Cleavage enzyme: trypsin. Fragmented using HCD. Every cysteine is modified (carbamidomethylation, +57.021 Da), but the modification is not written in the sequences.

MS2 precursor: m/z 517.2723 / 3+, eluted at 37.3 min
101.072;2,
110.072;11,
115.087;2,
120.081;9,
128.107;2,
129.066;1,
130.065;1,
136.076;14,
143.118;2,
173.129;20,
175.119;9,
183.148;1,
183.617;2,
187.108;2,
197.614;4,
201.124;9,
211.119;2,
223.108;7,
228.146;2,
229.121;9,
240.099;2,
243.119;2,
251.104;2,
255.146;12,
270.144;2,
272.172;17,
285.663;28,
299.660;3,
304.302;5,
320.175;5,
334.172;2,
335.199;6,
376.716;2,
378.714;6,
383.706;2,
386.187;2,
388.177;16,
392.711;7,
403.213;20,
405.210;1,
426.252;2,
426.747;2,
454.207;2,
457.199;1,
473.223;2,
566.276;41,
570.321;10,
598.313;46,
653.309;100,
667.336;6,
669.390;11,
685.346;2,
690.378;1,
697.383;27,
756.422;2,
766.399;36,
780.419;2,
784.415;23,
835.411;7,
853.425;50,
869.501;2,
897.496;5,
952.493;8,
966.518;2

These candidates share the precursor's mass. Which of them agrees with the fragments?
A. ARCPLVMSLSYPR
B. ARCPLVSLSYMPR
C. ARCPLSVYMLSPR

ARCPLVSLSYMPR, labeled B. b and y ion matches: 10 for A, 17 for B and 13 for C.

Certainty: 99%
Fragment annotation: y1 (175.119), y2 (272.172), y3 (403.213), y4 (566.276), y5 (653.309), y6 (766.399), y7 (853.425), y8 (952.493), b2 (228.146), b3 (388.177), b4^2+ (243.119), b5 (598.313), b5^2+ (299.660), b6 (697.383), b7 (784.415), b7^2+ (392.711), b8 (897.496), y2-NH3 (255.146), y3-NH3 (386.187), y7-H2O (835.411), b2-NH3 (211.119), b9-H2O (966.518), a5 (570.321), a6 (669.390), a7 (756.422), a8 (869.501), internal SL-CO (173.129), internal VS (187.108), internal SL (201.124), internal SY-CO (223.108), internal SY (251.104), Y immonium (136.076)